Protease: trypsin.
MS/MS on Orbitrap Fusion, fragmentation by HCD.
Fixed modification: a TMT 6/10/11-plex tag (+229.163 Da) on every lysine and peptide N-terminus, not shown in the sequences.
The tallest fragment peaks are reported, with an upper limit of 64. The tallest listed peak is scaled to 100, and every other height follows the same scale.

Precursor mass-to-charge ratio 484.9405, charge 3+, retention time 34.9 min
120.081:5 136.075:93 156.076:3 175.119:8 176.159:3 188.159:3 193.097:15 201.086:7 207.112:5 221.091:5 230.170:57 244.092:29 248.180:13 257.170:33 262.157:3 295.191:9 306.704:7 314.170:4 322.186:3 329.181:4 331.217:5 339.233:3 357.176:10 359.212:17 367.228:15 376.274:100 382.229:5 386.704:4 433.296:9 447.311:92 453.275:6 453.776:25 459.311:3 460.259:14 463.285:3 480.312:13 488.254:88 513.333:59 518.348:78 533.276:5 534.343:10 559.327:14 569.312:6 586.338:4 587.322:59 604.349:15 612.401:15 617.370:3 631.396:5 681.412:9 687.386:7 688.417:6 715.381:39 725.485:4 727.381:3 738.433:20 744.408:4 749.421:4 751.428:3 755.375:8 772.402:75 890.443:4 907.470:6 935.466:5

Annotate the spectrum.
- 376.274: y1
- 447.311: y2
- 518.348: y3
- 681.412: y4
- 738.433: y5
- 359.212: b1
- 488.254: b2
- 587.322: b3
- 715.381: b4
- 772.402: b5
- 935.466: b6
- 569.312: b3-H2O
- 755.375: b5-NH3
- 331.217: a1
- 460.259: a2
- 559.327: a3
- 687.386: a4
- 744.408: a5
- 907.470: a6
- 193.097: internal-GY-CO
- 221.091: internal-GY
- 357.176: internal-EVQ
- 136.075: Imm-Y
- 230.170: tag ion

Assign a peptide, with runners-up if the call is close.
EEVQGYAAK
Estimated probability: 99%

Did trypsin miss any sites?
No missed cleavages.

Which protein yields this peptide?
AP-2 complex subunit alpha (AP-2alpha, P91926), residues 473 to 481 (other genes whose proteins hold it: 1).